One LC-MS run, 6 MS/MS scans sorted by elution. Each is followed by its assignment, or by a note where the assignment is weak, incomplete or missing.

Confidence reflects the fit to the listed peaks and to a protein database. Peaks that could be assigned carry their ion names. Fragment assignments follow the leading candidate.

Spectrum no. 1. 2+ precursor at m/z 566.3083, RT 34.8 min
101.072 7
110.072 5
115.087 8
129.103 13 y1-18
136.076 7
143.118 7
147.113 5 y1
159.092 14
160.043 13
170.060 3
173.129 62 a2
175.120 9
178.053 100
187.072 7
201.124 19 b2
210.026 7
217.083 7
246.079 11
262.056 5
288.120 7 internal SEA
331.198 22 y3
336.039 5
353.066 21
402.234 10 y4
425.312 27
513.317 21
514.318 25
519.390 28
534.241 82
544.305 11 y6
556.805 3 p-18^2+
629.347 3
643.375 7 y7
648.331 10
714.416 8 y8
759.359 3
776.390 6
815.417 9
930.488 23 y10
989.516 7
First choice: TVSEAVAAAPSK at M+1
ID confidence: 99%

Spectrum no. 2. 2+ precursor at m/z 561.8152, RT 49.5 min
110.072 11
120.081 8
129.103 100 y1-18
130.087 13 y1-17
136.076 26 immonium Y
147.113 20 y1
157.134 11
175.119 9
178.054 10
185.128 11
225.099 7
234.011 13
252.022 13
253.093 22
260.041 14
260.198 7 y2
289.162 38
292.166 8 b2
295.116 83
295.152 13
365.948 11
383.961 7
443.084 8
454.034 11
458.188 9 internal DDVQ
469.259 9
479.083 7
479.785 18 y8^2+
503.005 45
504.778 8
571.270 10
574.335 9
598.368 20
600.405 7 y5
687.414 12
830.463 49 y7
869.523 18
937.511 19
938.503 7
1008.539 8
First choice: YKDDVQLLK at M+1
ID confidence: 99%

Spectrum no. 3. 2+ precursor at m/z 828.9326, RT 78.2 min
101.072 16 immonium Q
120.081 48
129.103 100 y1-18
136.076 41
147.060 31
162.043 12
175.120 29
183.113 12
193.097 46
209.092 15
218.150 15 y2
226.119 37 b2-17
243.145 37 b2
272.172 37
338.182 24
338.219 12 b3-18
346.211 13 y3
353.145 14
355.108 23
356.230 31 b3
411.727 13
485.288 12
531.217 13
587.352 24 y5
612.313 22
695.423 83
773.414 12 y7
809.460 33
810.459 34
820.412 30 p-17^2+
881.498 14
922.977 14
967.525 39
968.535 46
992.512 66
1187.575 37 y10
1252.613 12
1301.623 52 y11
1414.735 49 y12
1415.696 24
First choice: NKLND(+57.02)LEDALQQAK
ID confidence: 35%
Other contenders: NKLNDLE(+57.02)DALQQAK (confidence 35%)
Localization is not certain.

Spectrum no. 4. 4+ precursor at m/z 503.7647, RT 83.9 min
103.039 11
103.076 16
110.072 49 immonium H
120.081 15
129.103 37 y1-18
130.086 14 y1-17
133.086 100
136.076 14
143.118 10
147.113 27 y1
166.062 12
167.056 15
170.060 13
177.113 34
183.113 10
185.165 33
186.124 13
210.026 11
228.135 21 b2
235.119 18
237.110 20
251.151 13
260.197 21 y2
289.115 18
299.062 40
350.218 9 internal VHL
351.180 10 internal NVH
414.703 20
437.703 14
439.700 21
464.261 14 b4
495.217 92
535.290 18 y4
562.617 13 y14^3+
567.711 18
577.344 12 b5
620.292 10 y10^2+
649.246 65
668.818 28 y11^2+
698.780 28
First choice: LNVHLVPHTHDDVGW(+31.99)LK
ID confidence: 85%

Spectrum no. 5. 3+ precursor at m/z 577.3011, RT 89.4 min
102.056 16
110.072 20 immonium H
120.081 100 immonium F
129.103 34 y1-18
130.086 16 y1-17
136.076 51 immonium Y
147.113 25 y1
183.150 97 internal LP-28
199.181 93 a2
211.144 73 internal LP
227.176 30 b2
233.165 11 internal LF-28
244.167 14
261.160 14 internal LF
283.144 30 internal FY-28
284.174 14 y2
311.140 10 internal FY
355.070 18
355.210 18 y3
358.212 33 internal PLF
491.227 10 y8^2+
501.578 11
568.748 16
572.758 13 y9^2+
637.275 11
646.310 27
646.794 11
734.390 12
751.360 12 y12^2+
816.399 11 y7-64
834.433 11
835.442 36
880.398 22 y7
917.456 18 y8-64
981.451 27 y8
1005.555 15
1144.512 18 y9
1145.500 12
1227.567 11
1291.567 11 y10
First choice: LLPLFYTSM(+15.99)YQAHK at M+2
ID confidence: 99%

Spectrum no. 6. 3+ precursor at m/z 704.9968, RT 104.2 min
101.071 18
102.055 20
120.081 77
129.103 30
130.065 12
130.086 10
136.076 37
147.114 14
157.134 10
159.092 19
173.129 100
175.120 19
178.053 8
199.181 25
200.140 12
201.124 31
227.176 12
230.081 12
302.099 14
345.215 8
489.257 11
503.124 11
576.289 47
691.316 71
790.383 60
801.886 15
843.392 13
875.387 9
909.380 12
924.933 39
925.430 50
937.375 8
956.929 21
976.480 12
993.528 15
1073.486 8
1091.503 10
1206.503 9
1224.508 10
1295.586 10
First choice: no reliable match

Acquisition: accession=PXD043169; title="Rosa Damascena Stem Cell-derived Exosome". The analysed material came from Rosa x damascena. The sample: material: stem cell-derived exosome; extract: SDS-PAGE in-gel tryptic digest. Proteolytic enzyme: trypsin. Measurements were performed with Q Exactive as the instrument.